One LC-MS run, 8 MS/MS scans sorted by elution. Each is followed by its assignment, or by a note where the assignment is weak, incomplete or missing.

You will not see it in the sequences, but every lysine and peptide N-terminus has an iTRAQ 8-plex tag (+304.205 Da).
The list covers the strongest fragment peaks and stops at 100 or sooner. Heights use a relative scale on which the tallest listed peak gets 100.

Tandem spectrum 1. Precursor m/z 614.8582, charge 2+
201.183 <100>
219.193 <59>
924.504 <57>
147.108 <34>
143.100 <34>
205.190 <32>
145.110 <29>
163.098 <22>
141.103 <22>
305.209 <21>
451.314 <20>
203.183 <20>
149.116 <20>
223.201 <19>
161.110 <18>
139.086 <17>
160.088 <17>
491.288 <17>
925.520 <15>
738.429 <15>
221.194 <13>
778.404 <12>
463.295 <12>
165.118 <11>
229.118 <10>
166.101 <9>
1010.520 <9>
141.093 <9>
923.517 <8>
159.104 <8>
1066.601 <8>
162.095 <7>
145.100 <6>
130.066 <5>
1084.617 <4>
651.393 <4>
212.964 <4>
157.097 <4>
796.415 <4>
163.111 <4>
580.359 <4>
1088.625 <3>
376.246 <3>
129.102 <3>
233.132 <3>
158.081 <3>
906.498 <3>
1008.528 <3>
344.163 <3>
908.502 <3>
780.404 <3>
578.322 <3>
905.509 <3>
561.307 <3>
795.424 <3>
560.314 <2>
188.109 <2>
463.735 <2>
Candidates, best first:
1. AGGGTEK picked at isotope +1 (prob. 55%)
2. another sequence or form (prob. 45%)
Interpreted peaks:
376.246,b1
451.314,y1
580.359,y2
738.429,y4

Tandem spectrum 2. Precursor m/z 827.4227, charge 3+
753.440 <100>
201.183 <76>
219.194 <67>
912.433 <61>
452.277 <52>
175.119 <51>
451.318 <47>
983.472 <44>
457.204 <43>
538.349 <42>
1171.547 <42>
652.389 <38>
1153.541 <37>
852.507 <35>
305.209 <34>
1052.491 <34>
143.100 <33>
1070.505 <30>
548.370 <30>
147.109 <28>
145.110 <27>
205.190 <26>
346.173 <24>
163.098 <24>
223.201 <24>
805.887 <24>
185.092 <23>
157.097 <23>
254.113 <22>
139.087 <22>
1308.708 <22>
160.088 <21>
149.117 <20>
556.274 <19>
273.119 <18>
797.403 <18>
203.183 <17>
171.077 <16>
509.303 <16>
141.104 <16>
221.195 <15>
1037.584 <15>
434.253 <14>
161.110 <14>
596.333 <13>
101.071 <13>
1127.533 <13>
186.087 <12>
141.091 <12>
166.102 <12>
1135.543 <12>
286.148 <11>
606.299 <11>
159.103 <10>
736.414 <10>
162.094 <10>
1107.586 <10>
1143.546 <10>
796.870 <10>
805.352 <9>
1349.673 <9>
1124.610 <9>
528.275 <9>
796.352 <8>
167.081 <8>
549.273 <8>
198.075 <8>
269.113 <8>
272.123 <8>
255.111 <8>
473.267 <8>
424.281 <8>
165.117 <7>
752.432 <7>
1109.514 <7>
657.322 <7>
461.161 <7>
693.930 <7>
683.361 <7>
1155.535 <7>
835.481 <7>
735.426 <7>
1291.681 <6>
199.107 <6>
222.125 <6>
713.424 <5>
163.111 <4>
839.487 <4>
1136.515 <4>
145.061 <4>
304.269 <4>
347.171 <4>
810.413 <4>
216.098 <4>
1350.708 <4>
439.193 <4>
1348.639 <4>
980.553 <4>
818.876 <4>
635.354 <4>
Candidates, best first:
1. FGSSNDASTPSSGQVTNSK picked at isotope +1 (prob. 99%)
Calculated mass: 2478.2448 Da
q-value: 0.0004
Interpreted peaks:
101.071,Imm-Q
254.113,PSS-H2O internal
272.123,PSS internal
273.119,SGQ internal
305.209,cleaved tag
424.281,a1
451.318,y1
452.277,b1
457.204,PSSGQ internal
509.303,b2
538.349,y2
556.274,PSSGQV internal
596.333,b3
635.354,y3-NH3
652.389,y3
683.361,b4
735.426,y4-H2O
736.414,y4-NH3
753.440,y4
797.403,b5
835.481,y5-NH3
852.507,y5
912.433,b6
980.553,y6
983.472,b7
1037.584,y7
1052.491,b8-H2O
1070.505,b8
1107.586,y8-NH3
1124.610,y8
1153.541,b9-H2O
1171.547,b9
1291.681,y10-NH3
1308.708,y10

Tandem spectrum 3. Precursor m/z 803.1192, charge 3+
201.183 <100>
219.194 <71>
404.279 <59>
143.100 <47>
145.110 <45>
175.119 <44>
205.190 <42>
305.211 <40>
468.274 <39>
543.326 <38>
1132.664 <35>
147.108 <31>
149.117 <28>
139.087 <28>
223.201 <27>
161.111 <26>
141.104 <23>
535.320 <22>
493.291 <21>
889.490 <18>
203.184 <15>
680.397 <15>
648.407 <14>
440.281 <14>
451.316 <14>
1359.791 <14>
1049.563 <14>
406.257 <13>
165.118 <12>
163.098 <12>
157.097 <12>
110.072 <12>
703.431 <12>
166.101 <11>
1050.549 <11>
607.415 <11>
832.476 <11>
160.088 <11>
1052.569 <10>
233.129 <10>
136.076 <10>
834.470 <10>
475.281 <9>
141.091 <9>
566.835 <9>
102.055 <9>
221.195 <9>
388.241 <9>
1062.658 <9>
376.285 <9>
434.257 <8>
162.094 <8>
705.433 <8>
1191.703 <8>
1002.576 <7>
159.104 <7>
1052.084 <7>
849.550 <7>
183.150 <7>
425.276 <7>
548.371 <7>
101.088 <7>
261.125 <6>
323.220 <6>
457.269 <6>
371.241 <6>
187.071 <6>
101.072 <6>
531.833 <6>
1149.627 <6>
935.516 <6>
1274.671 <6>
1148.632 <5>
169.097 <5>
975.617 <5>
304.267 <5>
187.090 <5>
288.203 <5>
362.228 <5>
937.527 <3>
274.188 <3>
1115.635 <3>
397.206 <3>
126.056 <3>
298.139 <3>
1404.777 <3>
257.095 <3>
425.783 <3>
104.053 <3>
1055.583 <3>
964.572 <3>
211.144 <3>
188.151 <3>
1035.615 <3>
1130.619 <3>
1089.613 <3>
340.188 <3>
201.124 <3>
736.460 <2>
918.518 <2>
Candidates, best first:
1. TSPIEGLSGQPADIEKR picked at isotope +1 (prob. 99%)
Calculated mass: 2405.3376 Da
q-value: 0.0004
Interpreted peaks:
101.072,Imm-Q
102.055,Imm-E
175.119,y1
305.211,cleaved tag
406.257,b1
425.276,y4 2+
475.281,b2-H2O
493.291,b2
566.835,y7 2+
607.415,y2
703.431,b4
736.460,y3
832.476,b5
849.550,y4
889.490,b6
964.572,y5
1002.576,b7
1035.615,y6
1089.613,b8
1115.635,y7-NH3
1132.664,y7
1274.671,b10
1404.777,y10

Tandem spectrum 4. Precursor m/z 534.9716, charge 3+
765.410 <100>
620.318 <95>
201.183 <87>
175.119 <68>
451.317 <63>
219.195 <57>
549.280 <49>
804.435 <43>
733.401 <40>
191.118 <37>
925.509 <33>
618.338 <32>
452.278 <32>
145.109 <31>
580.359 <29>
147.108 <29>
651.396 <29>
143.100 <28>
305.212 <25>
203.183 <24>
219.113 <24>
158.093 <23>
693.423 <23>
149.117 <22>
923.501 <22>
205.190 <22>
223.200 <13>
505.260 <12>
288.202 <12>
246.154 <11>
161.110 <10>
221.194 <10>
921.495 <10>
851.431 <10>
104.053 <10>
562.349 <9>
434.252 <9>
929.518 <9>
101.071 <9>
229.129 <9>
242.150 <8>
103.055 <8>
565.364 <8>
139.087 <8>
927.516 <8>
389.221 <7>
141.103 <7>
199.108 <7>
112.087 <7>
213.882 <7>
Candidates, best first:
1. EDAIAFAEK picked at isotope +1 (prob. 99%)
Calculated mass: 1600.8922 Da
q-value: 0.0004
Organism: Acanthochromis polyacanthus
Interpreted peaks:
305.212,cleaved tag
434.252,b1
451.317,y1
549.280,b2
562.349,y2-H2O
580.359,y2
620.318,b3
651.396,y3
733.401,b4
804.435,b5

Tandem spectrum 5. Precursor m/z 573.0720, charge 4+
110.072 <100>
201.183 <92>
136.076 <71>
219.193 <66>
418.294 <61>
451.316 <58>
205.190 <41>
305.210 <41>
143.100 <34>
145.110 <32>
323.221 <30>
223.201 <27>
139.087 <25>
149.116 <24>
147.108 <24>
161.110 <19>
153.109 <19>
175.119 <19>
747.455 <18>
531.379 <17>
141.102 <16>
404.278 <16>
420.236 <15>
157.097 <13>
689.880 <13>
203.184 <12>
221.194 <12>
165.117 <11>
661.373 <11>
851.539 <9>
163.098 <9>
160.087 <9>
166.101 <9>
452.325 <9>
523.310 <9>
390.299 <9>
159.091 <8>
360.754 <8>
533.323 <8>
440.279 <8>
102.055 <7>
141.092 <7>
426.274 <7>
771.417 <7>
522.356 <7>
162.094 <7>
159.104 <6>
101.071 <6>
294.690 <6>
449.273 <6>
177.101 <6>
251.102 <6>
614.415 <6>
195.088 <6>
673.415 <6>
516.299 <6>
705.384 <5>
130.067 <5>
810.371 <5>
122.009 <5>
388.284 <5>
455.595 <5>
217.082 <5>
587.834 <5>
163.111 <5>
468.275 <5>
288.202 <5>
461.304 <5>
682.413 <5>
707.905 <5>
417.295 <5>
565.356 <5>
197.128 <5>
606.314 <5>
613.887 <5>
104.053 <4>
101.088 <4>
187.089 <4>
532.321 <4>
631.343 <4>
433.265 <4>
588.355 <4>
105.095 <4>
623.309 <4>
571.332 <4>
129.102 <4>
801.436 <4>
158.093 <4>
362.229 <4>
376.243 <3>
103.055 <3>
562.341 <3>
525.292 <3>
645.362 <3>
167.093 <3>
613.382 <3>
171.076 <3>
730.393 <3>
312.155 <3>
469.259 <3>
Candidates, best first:
1. ILTDYGFEGHPFRK picked at isotope +1 (prob. 99%)
Calculated mass: 2287.2575 Da
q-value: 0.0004
Interpreted peaks:
102.055,Imm-E
110.072,Imm-H
136.076,Imm-Y
305.210,cleaved tag
390.299,a1
418.294,b1
426.274,y4 2+
451.316,y1
523.310,y6 2+
531.379,b2
587.834,y7 2+
614.415,b3-H2O
661.373,y8 2+
689.880,y9 2+
747.455,b4
771.417,y10 2+
851.539,y4

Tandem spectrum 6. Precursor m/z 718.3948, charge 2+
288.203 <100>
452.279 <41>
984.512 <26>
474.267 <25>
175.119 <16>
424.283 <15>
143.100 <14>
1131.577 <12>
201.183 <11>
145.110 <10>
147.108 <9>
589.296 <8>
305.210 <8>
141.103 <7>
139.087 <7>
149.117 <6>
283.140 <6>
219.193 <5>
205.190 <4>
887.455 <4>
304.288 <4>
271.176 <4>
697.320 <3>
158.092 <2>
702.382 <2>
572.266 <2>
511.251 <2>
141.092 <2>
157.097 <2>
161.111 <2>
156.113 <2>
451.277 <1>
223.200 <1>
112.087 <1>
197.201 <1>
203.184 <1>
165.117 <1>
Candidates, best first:
1. FPGQLN(+0.98)ADLR (prob. 99%)
Calculated mass: 1434.7774 Da
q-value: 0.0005
Interpreted peaks:
112.087,Imm-R-NH3
158.092,y1-NH3
175.119,y1
271.176,y2-NH3
283.140,PGQ internal
288.203,y2
424.283,a1
452.279,b1
474.267,y4
511.251,PGQLN(+0.98) internal
572.266,y5-NH3
589.296,y5
702.382,y6
887.455,y8
984.512,y9
1131.577,b8-NH3

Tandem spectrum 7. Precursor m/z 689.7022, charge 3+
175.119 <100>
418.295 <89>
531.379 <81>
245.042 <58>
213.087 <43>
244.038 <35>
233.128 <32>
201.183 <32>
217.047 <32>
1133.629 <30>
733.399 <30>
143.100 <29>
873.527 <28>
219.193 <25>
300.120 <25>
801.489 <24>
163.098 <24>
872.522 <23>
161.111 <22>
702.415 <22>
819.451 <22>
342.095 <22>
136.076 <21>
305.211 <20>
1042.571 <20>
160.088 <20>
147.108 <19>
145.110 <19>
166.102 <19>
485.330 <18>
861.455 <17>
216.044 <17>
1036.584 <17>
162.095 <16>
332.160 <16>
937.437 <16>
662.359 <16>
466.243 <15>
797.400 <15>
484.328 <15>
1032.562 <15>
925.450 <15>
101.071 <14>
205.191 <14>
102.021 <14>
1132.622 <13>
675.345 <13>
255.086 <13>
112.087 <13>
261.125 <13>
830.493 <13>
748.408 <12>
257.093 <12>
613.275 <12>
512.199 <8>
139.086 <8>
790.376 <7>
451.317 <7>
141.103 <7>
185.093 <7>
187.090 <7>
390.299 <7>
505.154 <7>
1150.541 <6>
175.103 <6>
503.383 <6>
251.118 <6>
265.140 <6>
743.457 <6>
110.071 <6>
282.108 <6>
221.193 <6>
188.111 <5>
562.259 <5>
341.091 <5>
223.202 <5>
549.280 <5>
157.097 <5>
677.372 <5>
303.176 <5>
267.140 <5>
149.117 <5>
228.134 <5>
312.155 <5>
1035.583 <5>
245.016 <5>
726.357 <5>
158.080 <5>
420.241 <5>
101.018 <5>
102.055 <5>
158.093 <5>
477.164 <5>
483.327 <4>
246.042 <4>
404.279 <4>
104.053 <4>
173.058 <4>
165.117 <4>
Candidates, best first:
1. LIPDSPDVQALM(+15.99)YQR picked at isotope +1 (prob. 99%)
Calculated mass: 2065.0821 Da
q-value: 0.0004
Organism: Acanthochromis polyacanthus
Interpreted peaks:
101.071,Imm-Q
104.053,Imm-M
112.087,Imm-R-NH3
136.076,Imm-Y
158.093,y1-NH3
175.119,y1
282.108,PDS-H2O internal
300.120,PDS internal
303.176,y2
305.211,cleaved tag
312.155,PDV internal
390.299,a1
418.295,b1
466.243,y3
503.383,a2
512.199,PDSPD internal
531.379,b2
549.280,y4-CH4SO
613.275,y4
662.359,y5-CH4SO
726.357,y5
733.399,y6-CH4SO
743.457,b4
797.400,y6
830.493,b5
861.455,y7-CH4SO
925.450,y7
1042.571,b7

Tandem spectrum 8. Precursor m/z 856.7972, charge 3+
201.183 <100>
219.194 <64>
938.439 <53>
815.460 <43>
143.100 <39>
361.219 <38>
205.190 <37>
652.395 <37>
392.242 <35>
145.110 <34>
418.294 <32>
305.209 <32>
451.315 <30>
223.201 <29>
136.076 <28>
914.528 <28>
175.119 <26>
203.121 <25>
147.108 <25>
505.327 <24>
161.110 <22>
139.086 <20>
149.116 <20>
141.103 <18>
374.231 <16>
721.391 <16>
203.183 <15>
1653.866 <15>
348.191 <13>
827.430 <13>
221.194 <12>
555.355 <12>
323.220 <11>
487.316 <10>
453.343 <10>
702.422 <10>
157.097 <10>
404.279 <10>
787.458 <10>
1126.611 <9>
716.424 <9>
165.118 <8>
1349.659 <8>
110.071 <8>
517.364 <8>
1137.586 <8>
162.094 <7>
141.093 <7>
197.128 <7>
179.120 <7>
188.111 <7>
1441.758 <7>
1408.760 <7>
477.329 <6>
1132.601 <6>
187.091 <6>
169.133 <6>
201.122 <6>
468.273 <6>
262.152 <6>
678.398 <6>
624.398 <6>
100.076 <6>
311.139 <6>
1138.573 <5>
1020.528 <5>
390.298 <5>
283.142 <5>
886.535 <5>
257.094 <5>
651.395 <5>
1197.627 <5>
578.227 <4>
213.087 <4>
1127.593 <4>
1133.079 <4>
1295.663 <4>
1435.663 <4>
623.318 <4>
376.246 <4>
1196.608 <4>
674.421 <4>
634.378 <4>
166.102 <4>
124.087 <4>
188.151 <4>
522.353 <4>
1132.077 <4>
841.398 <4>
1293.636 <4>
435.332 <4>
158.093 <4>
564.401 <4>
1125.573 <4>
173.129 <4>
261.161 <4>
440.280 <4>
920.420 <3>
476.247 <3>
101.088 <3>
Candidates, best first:
1. SIFYVPDAKPSMFDVSR picked at isotope +1 (prob. 99%)
Calculated mass: 2566.3715 Da
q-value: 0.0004
Organism: Acanthochromis polyacanthus
Interpreted peaks:
136.076,Imm-Y
158.093,y1-NH3
175.119,y1
262.152,y2
361.219,y3
392.242,b1
476.247,y4
477.329,a2
487.316,b2-H2O
505.327,b2
578.227,PSMFD internal
623.318,y5
624.398,a3
634.378,b3-H2O
652.395,b3
716.424,PDAK internal
721.391,y10 2+
815.460,b4
827.430,y12 2+
841.398,y7
886.535,a5
914.528,b5
920.420,y8-H2O
938.439,y8
1126.611,b7
1197.627,b8
1441.758,y10
1653.866,y12

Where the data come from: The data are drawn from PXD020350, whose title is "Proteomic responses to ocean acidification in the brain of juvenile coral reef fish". Sample from Acanthochromis polyacanthus. Whole brain proteins from AllPrep flow-through, acetone precipitated, urea lysis, trypsin digestion, Sep-Pak desalting, iTRAQ 8-plex labelling of pooled samples, SCX fractionation into 15 fractions, nanoLC-MS/MS on Q Exactive HF, positive mode, top-10 HCD, three technical replicates. Conditions of this sample: material: whole brain; time: juvenile, 5 weeks old; extract: protein, tryptic peptides, SCX fractionated; mixed channels: control and elevated CO2 (short-term, long-term, inter-generational) for sensitive and tolerant parental phenotypes. For digestion, trypsin was used. MS instrument: Q Exactive HF.